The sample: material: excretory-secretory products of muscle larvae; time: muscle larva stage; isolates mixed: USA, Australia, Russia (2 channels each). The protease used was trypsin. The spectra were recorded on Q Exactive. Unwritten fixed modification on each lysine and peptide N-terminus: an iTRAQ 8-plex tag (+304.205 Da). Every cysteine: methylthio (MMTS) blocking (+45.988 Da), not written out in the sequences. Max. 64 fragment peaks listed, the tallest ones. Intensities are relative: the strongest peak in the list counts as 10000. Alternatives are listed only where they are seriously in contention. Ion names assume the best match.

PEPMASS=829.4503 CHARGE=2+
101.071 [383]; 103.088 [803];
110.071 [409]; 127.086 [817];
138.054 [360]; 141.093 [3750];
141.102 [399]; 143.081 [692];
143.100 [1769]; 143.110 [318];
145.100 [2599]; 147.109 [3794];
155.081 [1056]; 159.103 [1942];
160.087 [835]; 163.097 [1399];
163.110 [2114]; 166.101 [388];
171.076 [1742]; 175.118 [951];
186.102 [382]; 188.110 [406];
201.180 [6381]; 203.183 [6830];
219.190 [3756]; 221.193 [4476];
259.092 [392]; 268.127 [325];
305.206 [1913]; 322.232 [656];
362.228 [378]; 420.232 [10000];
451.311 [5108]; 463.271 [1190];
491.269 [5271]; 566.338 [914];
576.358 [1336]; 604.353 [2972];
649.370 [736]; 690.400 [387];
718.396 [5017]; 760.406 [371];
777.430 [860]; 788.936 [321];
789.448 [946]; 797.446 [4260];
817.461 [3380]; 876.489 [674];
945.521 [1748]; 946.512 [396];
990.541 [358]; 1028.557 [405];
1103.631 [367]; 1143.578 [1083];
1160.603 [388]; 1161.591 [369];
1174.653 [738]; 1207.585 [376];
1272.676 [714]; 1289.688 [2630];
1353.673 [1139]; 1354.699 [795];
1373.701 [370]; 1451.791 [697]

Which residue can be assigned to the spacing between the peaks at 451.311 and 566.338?
Between the peaks lies a gap of 115.027, matching aspartate (D), for which the residue mass is 115.027.

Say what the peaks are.
451.311 is y1, 566.338 is y2, 420.232 is b1, 491.269 is b2, 604.353 is b3, 718.396 is b4, 817.461 is b5, 945.521 is b6, 1207.585 is b8, 649.370 is y3-CH4SO, 777.430 is y4-CH4SO, 990.541 is y6-CH4SO, 1174.653 is y8-CH4SO, 1028.557 is b7-CH4SO, 1143.578 is b8-CH4SO, 463.271 is a2, 576.358 is a3, 690.400 is a4, 797.446 is p-CH4SO++, 101.071 is immonium Q

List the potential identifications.
1. DALNVQM(ox)DK 99%

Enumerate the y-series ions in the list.
y1 and y2.

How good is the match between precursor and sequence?
The m/z calculates to 829.4556, so the error is -6.4 ppm.

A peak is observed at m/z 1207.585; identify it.
m/z 1207.585 = b8; the first 8 residues (DALNVQMD), charge 1+.